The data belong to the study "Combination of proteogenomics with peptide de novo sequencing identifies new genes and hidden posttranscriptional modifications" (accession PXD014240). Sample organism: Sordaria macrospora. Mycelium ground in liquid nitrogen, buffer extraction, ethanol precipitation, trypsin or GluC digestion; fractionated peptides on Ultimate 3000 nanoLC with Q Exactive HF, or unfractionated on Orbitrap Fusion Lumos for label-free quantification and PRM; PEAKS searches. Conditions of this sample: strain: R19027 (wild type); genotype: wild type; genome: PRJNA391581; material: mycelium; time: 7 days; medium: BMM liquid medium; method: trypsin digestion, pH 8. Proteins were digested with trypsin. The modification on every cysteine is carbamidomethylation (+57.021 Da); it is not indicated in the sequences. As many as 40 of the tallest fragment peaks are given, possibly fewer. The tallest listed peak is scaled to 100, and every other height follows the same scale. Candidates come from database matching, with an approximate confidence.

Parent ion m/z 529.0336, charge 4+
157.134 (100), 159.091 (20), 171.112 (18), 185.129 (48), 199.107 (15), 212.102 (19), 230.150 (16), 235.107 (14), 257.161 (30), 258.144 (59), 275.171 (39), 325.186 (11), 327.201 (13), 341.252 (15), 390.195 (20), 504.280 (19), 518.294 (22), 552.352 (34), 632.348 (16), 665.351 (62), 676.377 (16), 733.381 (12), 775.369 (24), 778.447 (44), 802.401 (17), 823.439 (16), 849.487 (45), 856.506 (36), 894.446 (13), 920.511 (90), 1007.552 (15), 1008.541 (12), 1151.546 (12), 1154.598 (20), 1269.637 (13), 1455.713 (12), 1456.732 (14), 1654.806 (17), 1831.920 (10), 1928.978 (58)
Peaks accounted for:
275.171: y2 +QK
390.195: y3 +D
518.294: y4 +K
665.351: y5 +F
778.447: y6 +L
849.487: y7 +A
920.511: y8 +A
1007.552: y9 +S
504.280: y9++
1154.598: y10 +F
1269.637: y11 +D
1455.713: y12 +W
1831.920: y15 +TKF
1928.978: y16 +P
185.129: b2 +LA
257.161: y2-H2O
258.144: y2-NH3
157.134: a2
171.112: PT-CO internal
199.107: PT internal
230.150: TK internal
235.107: FS internal
327.201: PTK internal
775.369: PTKFWD internal
159.091: immonium W
Best candidate: LAPTKFWDFSAALFKDQK (prob. 99%)
Formula: C102H149N23O26 | Precursor error: +0.4 ppm | Explained intensity: 76% | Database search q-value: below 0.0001 | Protein match: Thioredoxin-like fold domain-containing protein (SMACR_05813, A0A8S8ZGF2) | Taxon: Sordaria macrospora | Observed mass: 2112.105 Da